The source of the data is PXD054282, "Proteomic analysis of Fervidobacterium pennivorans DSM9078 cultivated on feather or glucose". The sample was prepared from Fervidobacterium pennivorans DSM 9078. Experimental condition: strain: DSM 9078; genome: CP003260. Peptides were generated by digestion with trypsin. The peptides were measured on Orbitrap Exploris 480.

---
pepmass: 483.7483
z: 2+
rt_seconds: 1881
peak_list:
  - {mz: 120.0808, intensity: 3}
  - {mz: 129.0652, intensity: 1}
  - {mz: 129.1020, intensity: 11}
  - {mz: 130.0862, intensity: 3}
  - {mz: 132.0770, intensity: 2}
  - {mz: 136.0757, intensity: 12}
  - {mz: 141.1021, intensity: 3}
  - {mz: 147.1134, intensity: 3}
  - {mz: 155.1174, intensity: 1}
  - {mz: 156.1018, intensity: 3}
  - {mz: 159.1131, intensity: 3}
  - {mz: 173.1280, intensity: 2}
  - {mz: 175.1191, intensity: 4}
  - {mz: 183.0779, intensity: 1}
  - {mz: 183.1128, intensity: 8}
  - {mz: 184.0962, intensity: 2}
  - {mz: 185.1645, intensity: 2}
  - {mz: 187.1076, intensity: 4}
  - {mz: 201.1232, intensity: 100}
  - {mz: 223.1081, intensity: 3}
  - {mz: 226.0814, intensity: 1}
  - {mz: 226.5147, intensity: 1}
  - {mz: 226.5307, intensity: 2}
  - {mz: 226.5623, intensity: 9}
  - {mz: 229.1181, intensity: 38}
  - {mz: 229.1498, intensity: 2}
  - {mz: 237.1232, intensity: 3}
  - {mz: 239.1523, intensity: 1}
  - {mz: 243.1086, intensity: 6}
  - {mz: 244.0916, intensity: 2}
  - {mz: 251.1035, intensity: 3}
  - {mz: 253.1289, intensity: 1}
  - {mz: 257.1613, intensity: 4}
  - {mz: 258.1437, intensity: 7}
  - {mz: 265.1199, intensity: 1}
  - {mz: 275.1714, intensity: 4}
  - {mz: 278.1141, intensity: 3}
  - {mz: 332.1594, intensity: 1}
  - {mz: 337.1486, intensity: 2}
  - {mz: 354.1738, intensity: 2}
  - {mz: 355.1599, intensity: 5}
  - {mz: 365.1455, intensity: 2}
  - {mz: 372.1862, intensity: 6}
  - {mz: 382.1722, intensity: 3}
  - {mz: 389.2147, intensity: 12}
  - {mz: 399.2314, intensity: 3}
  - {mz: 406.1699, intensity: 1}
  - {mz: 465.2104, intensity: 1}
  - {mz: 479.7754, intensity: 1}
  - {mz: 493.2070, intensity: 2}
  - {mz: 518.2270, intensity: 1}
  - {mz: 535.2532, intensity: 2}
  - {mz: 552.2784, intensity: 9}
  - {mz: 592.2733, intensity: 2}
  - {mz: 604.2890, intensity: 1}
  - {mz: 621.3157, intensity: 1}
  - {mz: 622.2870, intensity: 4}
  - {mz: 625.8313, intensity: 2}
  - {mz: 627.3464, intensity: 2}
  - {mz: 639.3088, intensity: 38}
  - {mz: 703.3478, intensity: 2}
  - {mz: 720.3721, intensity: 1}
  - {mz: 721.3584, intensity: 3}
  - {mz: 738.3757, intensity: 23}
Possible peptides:
#1 DLVSYNQK	99%
Modified residues: none; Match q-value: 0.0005; Protein match: Glycogen debranching enzyme GlgX (Ferpe_0213, H9UA21); Taxon: Fervidobacterium pennivorans; Neutral mass: 965.482 Da
Fragment ions: 201.1232 = a2, 639.3088 = y5, 229.1181 = b2, 738.3757 = y6, 136.0757 = imm. Y, 389.2147 = y3, 129.1020 = y1-H2O, 552.2784 = y4, 258.1437 = y2-NH3, 372.1862 = y3-NH3, 243.1086 = NQ internal, 275.1714 = y2, 622.2870 = y5-NH3, 187.1076 = VS internal, 257.1613 = y2-H2O, 223.1081 = SY-CO internal, 251.1035 = SY internal, 147.1134 = y1, 130.0862 = y1-NH3, 278.1141 = YN internal, 721.3584 = y6-NH3, 159.1131 = VS-CO internal, 365.1455 = SYN internal, 493.2070 = SYNQ internal, 535.2532 = y4-NH3, 720.3721 = y6-H2O, 406.1699 = YNQ internal